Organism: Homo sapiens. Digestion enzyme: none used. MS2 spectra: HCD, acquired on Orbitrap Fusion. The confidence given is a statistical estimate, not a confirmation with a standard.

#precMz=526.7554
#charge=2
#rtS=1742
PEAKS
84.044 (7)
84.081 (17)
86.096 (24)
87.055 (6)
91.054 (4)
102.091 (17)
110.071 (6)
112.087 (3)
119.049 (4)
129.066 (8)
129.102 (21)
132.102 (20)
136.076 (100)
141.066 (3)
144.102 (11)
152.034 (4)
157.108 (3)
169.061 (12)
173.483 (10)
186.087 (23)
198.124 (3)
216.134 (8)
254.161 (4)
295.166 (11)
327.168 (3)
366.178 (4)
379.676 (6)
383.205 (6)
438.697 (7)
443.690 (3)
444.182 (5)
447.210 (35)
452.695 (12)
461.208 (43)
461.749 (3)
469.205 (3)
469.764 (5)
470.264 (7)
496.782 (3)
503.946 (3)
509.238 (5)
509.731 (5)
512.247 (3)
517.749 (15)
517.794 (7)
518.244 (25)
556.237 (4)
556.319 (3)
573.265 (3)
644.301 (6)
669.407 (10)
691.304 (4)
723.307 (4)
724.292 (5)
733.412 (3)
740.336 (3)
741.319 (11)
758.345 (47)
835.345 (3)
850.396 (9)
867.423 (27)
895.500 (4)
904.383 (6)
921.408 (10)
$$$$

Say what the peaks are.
{"132.102": "y1 +L", "295.166": "y2 +Y", "867.423": "y7", "186.087": "b2 +GQ", "644.301": "b6", "758.345": "b7 +N", "379.676": "b7^2+", "921.408": "b8 +Y", "461.208": "b8^2+", "850.396": "y7-NH3", "169.061": "b2-NH3", "383.205": "b4-H2O", "512.247": "b5-H2O", "740.336": "b7-H2O", "741.319": "b7-NH3", "904.383": "b8-NH3", "452.695": "b8-NH3^2+", "517.749": "parent-H2O^2+", "518.244": "parent-NH3^2+", "198.124": "int. SK-H2O", "216.134": "int. SK", "84.044": "Imm-E-H2O", "84.081": "Imm-K-NH3", "86.096": "Imm-L/I", "87.055": "Imm-N", "136.076": "Imm-Y"}

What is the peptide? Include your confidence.
- GQSKENNYL (confidence 0.99)

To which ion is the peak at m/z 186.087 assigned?
m/z 186.087 = b2; the first 2 residues (GQ), charge 1+.